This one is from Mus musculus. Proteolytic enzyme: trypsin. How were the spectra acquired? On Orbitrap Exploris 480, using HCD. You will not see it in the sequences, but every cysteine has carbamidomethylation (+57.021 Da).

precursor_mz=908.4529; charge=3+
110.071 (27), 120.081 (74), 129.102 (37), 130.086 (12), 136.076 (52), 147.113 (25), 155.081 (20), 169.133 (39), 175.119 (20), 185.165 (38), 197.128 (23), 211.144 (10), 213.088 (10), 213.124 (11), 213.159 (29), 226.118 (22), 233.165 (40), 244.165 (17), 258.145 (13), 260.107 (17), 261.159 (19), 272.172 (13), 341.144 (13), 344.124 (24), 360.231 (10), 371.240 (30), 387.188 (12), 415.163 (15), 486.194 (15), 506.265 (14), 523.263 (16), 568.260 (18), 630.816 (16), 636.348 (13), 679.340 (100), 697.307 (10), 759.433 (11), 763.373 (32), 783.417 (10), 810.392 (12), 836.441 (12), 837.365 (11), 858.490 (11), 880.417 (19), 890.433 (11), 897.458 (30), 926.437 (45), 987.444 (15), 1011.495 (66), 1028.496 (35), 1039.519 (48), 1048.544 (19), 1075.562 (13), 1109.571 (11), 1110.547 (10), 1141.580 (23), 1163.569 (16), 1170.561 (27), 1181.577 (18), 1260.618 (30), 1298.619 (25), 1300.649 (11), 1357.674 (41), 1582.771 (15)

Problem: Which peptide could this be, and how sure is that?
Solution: GTNHLLFNMLPGAPPDYNTALDVPR
Chance of being right: 0.99
Alternative assignments: none

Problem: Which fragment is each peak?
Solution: 110.071: immonium H, 120.081: immonium F, 136.076: immonium Y, 155.081: PG internal, 169.133: VP-CO internal, 175.119: y1, 197.128: VP internal, 211.144: LP internal, 213.088: PD internal, 226.118: PGA internal, 233.165: LF-CO internal, 261.159: LF internal, 272.172: y2, 371.240: y3, 523.263: b5, 630.816: y11^2, 636.348: b6, 679.340: y12^2, 783.417: b7, 897.458: b8, 1028.496: b9, 1048.544: y9, 1110.547: b21-H2O^2, 1141.580: b10, 1163.569: y10, 1260.618: y11, 1357.674: y12, 1582.771: y15